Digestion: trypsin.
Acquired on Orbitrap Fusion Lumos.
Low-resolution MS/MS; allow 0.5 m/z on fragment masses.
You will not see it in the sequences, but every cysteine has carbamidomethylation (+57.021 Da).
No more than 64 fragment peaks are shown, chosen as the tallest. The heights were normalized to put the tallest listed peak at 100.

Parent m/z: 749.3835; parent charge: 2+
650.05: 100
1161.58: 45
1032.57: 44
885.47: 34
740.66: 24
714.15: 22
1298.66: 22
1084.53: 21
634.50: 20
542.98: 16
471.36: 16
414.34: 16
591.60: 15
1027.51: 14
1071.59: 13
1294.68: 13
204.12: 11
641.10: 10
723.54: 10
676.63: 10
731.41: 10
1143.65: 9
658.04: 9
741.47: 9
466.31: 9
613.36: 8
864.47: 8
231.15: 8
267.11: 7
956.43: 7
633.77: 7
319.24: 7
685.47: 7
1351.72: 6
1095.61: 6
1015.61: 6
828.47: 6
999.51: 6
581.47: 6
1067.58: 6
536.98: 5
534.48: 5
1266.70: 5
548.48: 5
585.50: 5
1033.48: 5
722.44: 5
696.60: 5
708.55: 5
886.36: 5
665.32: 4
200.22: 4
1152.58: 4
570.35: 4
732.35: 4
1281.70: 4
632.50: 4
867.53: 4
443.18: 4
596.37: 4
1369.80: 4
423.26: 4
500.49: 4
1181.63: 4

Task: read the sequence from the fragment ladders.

In neutral form, the 2+ precursor at m/z 749.3835 has a mass of 1496.752 Da.

y-ion ladder, read starting at the C-terminus, from H2O plus a proton (19.018):
y2 204.12: +185.10 = a gap that fits A + N, or G + K/Q (order open)
y4 414.34: +210.22 = a gap that fits L/I + P (order open)
y5 471.36: +57.02 = G
y6 634.50: +163.14 = Y
y8 885.47: +250.97 = a gap that fits H + N (order open)
y9 1032.57: +147.10 = F
y10 1161.58: +129.01 = E
y11 1298.66: +137.08 = H
The last y ion falls 199.10 short of MH+, which corresponds to a gap that fits A + K/Q (order open)

b series, N-terminal end first, starting from the mass of a proton (1.007):
b2 200.22: +199.21 = a gap that fits A + K/Q (order open)
b4 466.31: +266.09 = a gap that fits E + H (order open)
b5 613.36: +147.05 = F
b7 864.47: +251.11 = a gap that fits H + N (order open)
b8 1027.51: +163.04 = Y
b9 1084.53: +57.02 = G
b10 1181.63: +97.10 = P
b11 1294.68: +113.05 = L/I
b12 1351.72: +57.04 = G
Last b ion to MH+ minus water: 128.03 = K/Q

Result: [199.21 Da]HEF[251.11 Da]YGPLG(K/Q), incomplete where a mass is shown. Mass does not tell L from I, so L stands for either.

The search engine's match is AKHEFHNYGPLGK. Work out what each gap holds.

199.21 Da is AK, whose residues add up to 199.132.
251.11 Da is HN, whose residues add up to 251.102.
Total: 1496.752 Da calculated, 1496.752 Da from the precursor.

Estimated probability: 0.99
Marked peaks: 200.22 (b2), 204.12 (y2), 319.24 (b3-H2O), 414.34 (y4), 443.18 (y8++), 466.31 (b4), 471.36 (y5), 542.98 (b9++), 581.47 (y10++), 585.50 (a5), 591.60 (b10++), 596.37 (b5-NH3), 613.36 (b5), 634.50 (y6), 641.10 (y11-H2O++), 650.05 (y11++), 676.63 (b12++), 714.15 (y12++), 722.44 (a6), 731.41 (y7-NH3), 740.66 (precursor-H2O++), 864.47 (b7), 867.53 (y8-H2O), 885.47 (y8), 886.36 (y8 13C), 999.51 (a8), 1015.61 (y9-NH3), 1027.51 (b8), 1032.57 (y9), 1033.48 (y9 13C), 1067.58 (b9-NH3), 1084.53 (b9), 1143.65 (y10-H2O), 1161.58 (y10), 1181.63 (b10), 1266.70 (a11), 1281.70 (y11-NH3), 1294.68 (b11), 1298.66 (y11), 1351.72 (b12)